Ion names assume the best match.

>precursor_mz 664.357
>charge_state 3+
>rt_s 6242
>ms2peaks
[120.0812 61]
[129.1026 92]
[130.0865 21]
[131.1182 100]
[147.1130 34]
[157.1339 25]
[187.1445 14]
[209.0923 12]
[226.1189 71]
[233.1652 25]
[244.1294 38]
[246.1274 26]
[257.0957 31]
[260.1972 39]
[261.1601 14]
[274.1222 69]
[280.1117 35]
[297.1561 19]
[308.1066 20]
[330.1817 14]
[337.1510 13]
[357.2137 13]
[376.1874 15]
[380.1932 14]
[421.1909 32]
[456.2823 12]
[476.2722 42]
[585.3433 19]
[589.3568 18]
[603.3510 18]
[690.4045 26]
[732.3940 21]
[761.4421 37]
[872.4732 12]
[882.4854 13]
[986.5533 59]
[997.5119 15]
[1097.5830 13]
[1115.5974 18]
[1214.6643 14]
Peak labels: y1+ +K 147.1130 | y2+ +I 260.1972 | y4+ +SE 476.2722 | y5+ +I 589.3568 | y6+ +T 690.4045 | y7+ +A 761.4421 | y9+ +PQ 986.5533 | y10+ +E 1115.5974 | y11+ +V 1214.6643 | b2+ +LC(cam) 274.1222 | b3+ +F 421.1909 | y1-H2O+ 129.1026 | y1-NH3+ 130.0865 | y8-NH3+ 872.4732 | y10-H2O+ 1097.5830 | b6-H2O++ 380.1932 | a2+ 246.1274 | int. PQ 226.1189 | int. FL-CO 233.1652 | int. DK 244.1294 | int. FL 261.1601 | int. C(cam)F-CO 280.1117 | int. PQA 297.1561 | int. C(cam)F 308.1066 | int. LDK 357.2137 | int. FLD 376.1874 | int. LDKV 456.2823 | imm F 120.0812
Leading candidate: LC(cam)FLDKVEPQATISEIK (0.99)
Modifications: carbamidomethylation on C2; Theoretical neutral mass: 1990.0445 Da; Explained intensity: 75%; Bond coverage: 11 of 16; Protein match: Very-long-chain enoyl-CoA reductase (Tecr, Q9CY27); Location: 17-33; Protein's organism: Mus musculus; Precursor neutral mass: 1990.049 Da

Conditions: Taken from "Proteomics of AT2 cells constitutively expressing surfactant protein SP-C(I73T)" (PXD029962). organism=Mus musculus. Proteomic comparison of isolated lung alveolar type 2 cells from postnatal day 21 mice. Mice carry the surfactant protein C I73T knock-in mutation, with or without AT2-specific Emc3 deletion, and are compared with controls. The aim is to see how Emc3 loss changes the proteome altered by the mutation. Conditions of this sample: strain: C57BL/6J; material: isolated lung alveolar type 2 cells; genotype: Sftpc I73T knock-in (I73T/CreERT). Digestion enzyme: trypsin. Precursors were fragmented using HCD; instrument: Q Exactive HF.